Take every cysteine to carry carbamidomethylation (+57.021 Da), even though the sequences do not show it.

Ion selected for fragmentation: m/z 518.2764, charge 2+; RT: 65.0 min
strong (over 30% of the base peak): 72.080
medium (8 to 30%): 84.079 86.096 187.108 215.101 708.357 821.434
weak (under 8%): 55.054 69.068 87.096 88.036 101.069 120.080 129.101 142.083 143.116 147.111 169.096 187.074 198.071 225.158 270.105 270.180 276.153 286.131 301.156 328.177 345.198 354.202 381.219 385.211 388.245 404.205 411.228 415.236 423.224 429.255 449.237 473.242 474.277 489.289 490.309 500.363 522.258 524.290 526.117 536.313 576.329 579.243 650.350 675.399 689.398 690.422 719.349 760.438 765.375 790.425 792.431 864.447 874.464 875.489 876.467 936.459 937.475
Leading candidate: VDLGDIFEK (0.90)
Modified residues: none
Chemical formula: C47H74N10O16
Monoisotopic mass: 1034.5284 Da
Error: +9.5 ppm
Explained intensity: 52%
Backbone bonds with an ion: 8 of 8
Precursor neutral mass: 1034.538 Da
Order taken from the database: none
Matched peaks: 147.111 is y1; 276.153 is y2; 423.224 is y3; 536.313 is y4; 708.357 is y6; 821.434 is y7; 411.228 is y7 2+; 936.459 is y8; 215.101 is b2; 385.211 is b4; 129.101 is y1-H2O; 187.108 is a2; 72.080 is imm. V; 86.096 is imm. L/I; 120.080 is imm. F

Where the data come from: The sample comes from Morus alba. The sample: material: suspension culture cells; extract: total protein, phenol extraction, tryptic digest; time: 72 h. The sample was digested using trypsin. Which instrument and fragmentation? 6550 iFunnel Q-TOF LC/MS and CID.